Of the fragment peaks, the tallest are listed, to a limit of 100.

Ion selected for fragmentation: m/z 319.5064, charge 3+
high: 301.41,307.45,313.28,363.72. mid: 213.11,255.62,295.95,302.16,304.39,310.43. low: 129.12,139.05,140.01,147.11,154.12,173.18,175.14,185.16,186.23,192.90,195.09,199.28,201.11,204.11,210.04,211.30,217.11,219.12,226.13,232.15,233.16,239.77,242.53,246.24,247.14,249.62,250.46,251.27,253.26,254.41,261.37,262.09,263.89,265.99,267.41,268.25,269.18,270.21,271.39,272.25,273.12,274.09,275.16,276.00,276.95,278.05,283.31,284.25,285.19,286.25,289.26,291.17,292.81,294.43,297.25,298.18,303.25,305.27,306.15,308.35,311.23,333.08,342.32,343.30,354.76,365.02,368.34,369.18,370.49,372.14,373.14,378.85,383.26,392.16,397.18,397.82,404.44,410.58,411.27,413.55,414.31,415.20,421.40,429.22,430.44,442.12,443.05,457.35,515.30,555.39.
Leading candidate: ETTDLLHK
Match confidence: 99%
Formula: C41H69N11O15
Precursor error: -0.1 ppm
Bond coverage: 4 of 7
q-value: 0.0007
Protein's organism: Staphylococcus aureus
Observed mass: 955.497 Da
Order not shown by the fragments: E1-T2, H7-K8
Marked peaks:
y2	284.25
y4++	255.62
y5++	313.28
y6++	363.72
b2-H2O	213.11
b4-H2O	429.22
y5-H2O++ or a3	304.39

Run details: The sample under study is from Staphylococcus aureus subsp. aureus str. Newman. The sample was digested using trypsin. The technique used to fragment the peptides was CID. The fragment scans are low resolution (about ±0.5 m/z).